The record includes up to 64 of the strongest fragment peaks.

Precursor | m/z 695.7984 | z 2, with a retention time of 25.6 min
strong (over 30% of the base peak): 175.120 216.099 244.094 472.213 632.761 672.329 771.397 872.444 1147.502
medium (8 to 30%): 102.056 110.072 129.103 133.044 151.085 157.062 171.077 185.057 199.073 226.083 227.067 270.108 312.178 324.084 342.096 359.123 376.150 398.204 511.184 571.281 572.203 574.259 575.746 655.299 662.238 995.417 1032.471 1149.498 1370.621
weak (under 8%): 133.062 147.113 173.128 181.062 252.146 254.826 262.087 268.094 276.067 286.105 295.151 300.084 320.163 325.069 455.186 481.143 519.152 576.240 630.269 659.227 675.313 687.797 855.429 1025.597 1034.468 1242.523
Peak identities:
- y1 +R, 175.120
- y2 +H, 312.178
- y3 +C[+57.0215], 472.213
- y4 +V, 571.281
- y5 +T, 672.329
- y6 +V, 771.397
- y7 +T, 872.444
- y8 +C[+57.0215], 1032.471
- y9 +D, 1147.502
- y9++, 574.259
- b2 +NE, 244.094
- b3 +D, 359.123
- b4 +C[+57.0215], 519.152
- y2-NH3, 295.151
- y3-NH3, 455.186
- y5-NH3, 655.299
- y7-NH3, 855.429
- y10-NH3++, 630.269
- b2-H2O, 226.083
- b2-NH3, 227.067
- b3-NH3, 342.096
- a2, 216.099
- int. C[+57.0215]T, 262.087
- int. DC[+57.0215], 276.067
- imm(E), 102.056
- imm(H), 110.072
- imm(C(cam)), 133.044
Candidates, best first:
#1 NEDC[+57.0215]TVTVC[+57.0215]HR (very high, 99%)
Modified residues: carbamidomethylation on C4 and carbamidomethylation on C9; Theoretical neutral mass: 1389.5765 Da; Cleavages seen: 9 of 10; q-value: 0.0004; Source protein: Mis12p (MIS12, A0A1D8PRL4); Protein positions: 259-269

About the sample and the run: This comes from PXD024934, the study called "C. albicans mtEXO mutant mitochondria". Species of origin: Candida albicans. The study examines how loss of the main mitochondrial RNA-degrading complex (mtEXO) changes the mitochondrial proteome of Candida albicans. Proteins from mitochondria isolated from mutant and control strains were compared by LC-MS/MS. Conditions of this sample: material: isolated mitochondria; extract: FASP trypsin digest. Enzyme used for proteolysis: trypsin. Run on LTQ Orbitrap Elite, fragmented with HCD.